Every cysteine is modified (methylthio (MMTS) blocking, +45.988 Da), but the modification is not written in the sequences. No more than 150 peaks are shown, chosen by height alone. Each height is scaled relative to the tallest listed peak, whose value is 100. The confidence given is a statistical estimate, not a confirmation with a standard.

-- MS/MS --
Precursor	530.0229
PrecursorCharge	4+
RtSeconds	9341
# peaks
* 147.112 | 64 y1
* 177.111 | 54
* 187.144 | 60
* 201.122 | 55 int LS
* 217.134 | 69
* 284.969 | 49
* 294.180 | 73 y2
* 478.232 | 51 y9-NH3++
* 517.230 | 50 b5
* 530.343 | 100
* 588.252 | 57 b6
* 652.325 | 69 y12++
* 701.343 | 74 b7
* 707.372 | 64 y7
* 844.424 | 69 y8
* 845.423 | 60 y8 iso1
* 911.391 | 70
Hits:
1. ADSKDALLSMIQHGAADVFK (90%)
Modified residues: none
Matched intensity: 63%
Cleavages seen: 8 of 19
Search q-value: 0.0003
Protein match: ISWI chromatin-remodeling complex ATPase ISW1 (ISW1, P38144)
Neutral mass: 2116.062 Da
Stretches of unproven order: A1-D5, S9-Q12, G14-V18

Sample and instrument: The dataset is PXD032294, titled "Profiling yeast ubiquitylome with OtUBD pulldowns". The sample originates from Saccharomyces cerevisiae. Sample details: material: whole cell lysate, affinity pulldown eluate; medium: YPD; time: mid-exponential phase. Protein cleavage by trypsin. Mass spectrometer used: Q Exactive.